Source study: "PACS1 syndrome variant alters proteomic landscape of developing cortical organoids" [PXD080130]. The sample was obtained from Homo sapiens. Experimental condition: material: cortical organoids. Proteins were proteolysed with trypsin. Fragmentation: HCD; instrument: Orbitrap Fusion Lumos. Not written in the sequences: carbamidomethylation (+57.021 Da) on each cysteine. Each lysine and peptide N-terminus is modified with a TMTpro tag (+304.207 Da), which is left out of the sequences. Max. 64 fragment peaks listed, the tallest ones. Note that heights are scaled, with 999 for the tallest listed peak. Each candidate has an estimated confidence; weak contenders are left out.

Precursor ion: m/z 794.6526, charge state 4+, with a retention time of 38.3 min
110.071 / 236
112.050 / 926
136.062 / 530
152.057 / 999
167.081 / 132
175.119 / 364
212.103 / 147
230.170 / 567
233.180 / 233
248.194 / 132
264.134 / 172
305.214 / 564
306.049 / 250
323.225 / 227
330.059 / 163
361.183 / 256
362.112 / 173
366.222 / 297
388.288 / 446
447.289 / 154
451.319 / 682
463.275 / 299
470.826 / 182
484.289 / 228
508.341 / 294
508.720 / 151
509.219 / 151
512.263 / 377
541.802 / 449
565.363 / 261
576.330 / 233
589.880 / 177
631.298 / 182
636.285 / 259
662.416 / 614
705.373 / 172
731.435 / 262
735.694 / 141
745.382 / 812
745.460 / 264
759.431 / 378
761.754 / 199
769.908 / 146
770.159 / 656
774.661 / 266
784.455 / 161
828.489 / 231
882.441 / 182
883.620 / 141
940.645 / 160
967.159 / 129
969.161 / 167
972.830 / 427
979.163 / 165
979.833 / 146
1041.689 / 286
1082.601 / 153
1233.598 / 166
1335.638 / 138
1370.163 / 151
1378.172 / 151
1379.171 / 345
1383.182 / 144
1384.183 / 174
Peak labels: 451.319 = y1, 883.620 = y2, 940.645 = y3, 470.826 = y3++, 1041.689 = y4, 589.880 = y5++, 784.455 = y9++, 484.289 = b3++, 1082.601 = b4, 541.802 = b4++, 770.159 = p-H3PO4++++, 110.071 = imm H, 305.214 = intact tag
Assignment: KDDDS[Phospho]DDESQSSHTGKK 0.80; else KDDDSDDES[Phospho]QSSHTGKK 0.05; else KDDDSDDESQS[Phospho]SHTGKK 0.05; else KDDDSDDESQSS[Phospho]HTGKK 0.05
The doubt is over which residue is modified.
Organism: Homo sapiens | Neutral mass: 3174.581 Da